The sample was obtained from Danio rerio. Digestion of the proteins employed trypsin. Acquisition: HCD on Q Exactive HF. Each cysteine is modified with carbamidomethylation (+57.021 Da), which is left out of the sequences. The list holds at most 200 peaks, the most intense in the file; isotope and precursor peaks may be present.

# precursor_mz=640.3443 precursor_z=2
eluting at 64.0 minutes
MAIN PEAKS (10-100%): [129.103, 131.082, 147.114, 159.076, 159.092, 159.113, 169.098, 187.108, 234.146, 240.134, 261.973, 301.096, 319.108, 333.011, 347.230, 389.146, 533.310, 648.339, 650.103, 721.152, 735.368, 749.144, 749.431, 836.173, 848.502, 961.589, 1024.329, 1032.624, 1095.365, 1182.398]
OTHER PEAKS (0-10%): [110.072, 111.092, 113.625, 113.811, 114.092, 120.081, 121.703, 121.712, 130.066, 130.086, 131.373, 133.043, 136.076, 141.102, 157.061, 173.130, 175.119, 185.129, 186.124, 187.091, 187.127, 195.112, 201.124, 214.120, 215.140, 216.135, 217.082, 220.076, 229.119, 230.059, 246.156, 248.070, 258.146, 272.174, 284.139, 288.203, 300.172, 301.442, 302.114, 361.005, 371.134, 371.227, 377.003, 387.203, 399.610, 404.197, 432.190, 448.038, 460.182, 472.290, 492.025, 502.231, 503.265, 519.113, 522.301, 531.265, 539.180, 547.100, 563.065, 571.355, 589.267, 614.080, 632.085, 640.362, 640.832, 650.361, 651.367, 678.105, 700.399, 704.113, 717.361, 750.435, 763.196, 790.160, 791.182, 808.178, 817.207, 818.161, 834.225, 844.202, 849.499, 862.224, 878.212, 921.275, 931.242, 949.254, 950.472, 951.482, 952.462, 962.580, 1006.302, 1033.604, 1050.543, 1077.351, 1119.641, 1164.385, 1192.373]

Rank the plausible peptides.
CSALVVQSFIR
Estimated confidence: 99%

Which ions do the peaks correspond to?
120.081 = F immonium, 133.043 = a1, 175.119 = y1, 220.076 = a2, 230.059 = b2-H2O, 248.070 = b2, 288.203 = y2, 301.096 = b3-H2O, 319.108 = b3, 404.197 = a4, 432.190 = b4, 472.290 = y8-H2O^2, 503.265 = a5, 522.301 = y4, 531.265 = b5, 650.361 = y5, 651.367 = y5 iso1, 749.431 = y6, 750.435 = y6 iso1, 848.502 = y7, 849.499 = y7 iso1, 961.589 = y8, 1032.624 = y9, 1119.641 = y10

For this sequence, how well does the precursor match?
Since the calculated m/z is 640.3450, the error works out to -1.1 ppm.

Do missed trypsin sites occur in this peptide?
None.

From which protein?
Unconventional myosin-Ib (myo1b, A0A8M1RIU5), residues 749 to 759.

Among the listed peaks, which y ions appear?
y1, y2, y4, y5, y6, y7, y8, y9 and y10.